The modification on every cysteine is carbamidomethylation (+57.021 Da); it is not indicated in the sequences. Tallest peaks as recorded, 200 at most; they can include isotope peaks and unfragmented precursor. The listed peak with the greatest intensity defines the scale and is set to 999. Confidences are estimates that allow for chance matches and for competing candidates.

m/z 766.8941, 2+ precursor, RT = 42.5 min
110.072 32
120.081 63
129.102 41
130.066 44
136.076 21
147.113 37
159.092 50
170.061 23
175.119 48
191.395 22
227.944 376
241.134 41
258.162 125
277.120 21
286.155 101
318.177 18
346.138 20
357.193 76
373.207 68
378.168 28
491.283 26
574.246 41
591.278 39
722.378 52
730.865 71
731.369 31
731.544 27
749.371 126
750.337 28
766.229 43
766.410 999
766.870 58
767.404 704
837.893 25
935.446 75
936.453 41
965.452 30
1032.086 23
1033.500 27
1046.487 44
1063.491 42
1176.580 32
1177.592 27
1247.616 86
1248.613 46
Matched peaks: a2 (258.162) | b2 (286.155) | y11 (1247.616) | b3 (357.193) | y8 (935.446) | y3 (373.207) | imm. W (159.092) | y11 iso1 (1248.613) | y9-NH3 (1046.487) | y9 (1063.491) | y1-H2O (129.102) | y8 iso1 (936.453) | y4-NH3 (574.246) | y4 (591.278) | y1 (147.113) | y10 (1176.580) | y10 iso1 (1177.592)
Hits:
#1 WVAIQSVSAW[+31.9898]PEK (prob. 90%)
PTMs: dioxidation on W10 | Calculated monoisotopic mass: 1531.7671 Da | Precursor error: +4.3 ppm | Matched intensity: 24% | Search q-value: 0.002 | Precursor neutral mass: 1531.774 Da | Residues whose order the peaks leave open: W1-V2, S6-A9, P11-E12

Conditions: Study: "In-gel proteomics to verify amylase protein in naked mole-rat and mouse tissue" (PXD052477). The study's record names Mus musculus and Heterocephalus glaber. Sample conditions: extract: in-gel tryptic digest. Digestion was done with trypsin. Run on Orbitrap Exploris 480, fragmented with HCD.